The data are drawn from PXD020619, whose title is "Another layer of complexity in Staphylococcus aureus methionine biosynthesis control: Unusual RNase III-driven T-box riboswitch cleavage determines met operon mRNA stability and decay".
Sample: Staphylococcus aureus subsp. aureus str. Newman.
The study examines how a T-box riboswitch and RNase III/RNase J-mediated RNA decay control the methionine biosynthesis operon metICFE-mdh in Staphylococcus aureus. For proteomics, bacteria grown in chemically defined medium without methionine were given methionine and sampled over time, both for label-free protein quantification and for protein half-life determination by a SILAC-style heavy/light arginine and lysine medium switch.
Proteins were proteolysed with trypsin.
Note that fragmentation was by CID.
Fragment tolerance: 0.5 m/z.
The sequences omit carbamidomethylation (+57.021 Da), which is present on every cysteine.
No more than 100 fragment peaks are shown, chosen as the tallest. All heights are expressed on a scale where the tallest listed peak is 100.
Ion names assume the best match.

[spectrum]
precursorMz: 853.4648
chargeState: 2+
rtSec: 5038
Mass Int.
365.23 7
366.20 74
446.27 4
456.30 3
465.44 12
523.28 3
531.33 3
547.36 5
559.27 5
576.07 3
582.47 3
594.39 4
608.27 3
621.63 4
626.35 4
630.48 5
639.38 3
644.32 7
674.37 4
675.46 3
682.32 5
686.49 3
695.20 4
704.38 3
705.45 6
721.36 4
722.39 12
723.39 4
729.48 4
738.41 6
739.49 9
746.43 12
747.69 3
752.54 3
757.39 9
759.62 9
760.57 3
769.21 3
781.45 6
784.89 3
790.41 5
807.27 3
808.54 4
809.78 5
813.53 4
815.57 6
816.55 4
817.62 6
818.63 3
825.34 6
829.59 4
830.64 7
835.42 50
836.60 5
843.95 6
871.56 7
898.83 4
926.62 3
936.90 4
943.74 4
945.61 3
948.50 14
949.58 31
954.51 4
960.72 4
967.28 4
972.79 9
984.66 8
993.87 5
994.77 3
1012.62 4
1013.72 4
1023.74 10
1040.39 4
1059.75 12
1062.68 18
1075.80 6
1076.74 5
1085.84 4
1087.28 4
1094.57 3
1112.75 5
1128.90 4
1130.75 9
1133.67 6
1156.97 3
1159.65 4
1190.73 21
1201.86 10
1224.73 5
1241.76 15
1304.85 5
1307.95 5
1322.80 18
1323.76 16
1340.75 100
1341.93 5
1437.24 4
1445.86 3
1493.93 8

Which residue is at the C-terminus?
Lysine, symbol K.

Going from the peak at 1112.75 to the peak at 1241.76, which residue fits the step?
The two peaks differ by 129.01; this matches glutamate (E), residue mass 129.04.

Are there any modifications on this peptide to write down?
Yes. Modification entry: a heavy SILAC label on K16.

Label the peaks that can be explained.
b13 (1340.75), y3 (366.20), y7 (835.42), y8 (949.58), y11 (1190.73), b13-18 (1322.80), y9 (1062.68), b12 (1241.76), y4 (465.44), y6 (722.39), b8-18 (739.49), b8 (757.39), b10 (984.66), y14 (1493.93), b7 (644.32), b9 (871.56), y10 (1133.67), y6-17 (705.45), y7-18 (817.62), b13 M+1 (1341.93), b12-17 (1224.73), y7 M+1 (836.60), b11 (1112.75), b7-18 (626.35), y6 M+1 (723.39), y5 (594.39), b11-18 (1094.57)

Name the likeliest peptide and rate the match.
VIDSTGALNLQEVPNK[Label:13C(6)15N(2)]
Match confidence: 0.99

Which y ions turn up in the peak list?
y3, y4, y5, y6, y7, y8, y9, y10, y11 and y14.

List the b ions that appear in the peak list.
b7, b8, b9, b10, b11, b12 and b13.

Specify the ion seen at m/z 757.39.
m/z 757.39 is due to b8, that is, the first 8 residues (VIDSTGAL), charge 1+.